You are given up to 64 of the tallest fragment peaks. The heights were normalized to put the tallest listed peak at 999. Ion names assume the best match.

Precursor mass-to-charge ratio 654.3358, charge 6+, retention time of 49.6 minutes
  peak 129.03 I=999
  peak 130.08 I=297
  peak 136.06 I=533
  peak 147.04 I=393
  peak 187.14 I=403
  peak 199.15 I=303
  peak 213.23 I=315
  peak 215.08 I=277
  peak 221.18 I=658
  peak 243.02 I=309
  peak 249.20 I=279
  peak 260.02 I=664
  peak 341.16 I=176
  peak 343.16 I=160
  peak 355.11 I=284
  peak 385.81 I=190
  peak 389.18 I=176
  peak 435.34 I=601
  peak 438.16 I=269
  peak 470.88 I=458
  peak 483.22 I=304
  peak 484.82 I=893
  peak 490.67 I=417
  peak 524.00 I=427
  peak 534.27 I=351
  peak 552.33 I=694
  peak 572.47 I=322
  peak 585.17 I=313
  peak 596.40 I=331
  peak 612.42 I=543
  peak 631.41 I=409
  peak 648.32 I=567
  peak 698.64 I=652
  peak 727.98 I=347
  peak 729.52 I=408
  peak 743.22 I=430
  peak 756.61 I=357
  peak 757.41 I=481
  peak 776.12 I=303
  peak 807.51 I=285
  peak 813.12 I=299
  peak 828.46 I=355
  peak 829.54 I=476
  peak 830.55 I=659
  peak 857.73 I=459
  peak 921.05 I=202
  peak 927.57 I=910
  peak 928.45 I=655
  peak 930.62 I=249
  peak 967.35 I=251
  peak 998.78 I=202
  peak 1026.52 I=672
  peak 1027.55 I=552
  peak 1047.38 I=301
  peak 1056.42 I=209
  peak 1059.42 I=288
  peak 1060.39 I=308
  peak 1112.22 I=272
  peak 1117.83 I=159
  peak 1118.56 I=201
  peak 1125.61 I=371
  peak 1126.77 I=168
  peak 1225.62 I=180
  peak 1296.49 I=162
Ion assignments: 147.04 -> y1 +K | 341.16 -> y3 +PP | 438.16 -> y4 +P | 757.41 -> y6 +YR | 927.57 -> y8 +GI | 1026.52 -> y9 +V | 1125.61 -> y10 +V | 998.78 -> y17^2 | 1047.38 -> y18^2 +P | 698.64 -> y18^3 | 813.12 -> y21^3 +TLE | 260.02 -> b2 +MQ | 631.41 -> b5 +QEN | 830.55 -> b20^3 | 129.03 -> y1-18 | 136.06 -> Imm-Y | 928.45 -> y8 iso1 | 1027.55 -> y9 iso1 | 1126.77 -> y10 iso1
Interpretation: MQQENMKPQEQLTLEPYERDHAVVVGIYRPPPK (prob. 99%)
Formula: C173H274N48O52S2; Bond coverage: 13 of 32; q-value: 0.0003; Measured neutral mass: 3919.971 Da; Order not shown by the fragments: M1-Q2, Q3-N5, M6-L12, T13-E15, Y17-D20, H21-V23, G26-I27, Y28-R29

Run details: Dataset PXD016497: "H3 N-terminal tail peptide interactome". Source species: Xenopus laevis. The sample: material: egg extract; extract: biotinylated H3.3 N-terminal tail peptide pull-down, streptavidin beads. The proteins were cleaved with trypsin. MS instrument: Orbitrap Fusion | fragmentation: HCD. Fragments were measured at unit resolution, so match them within 0.5 m/z.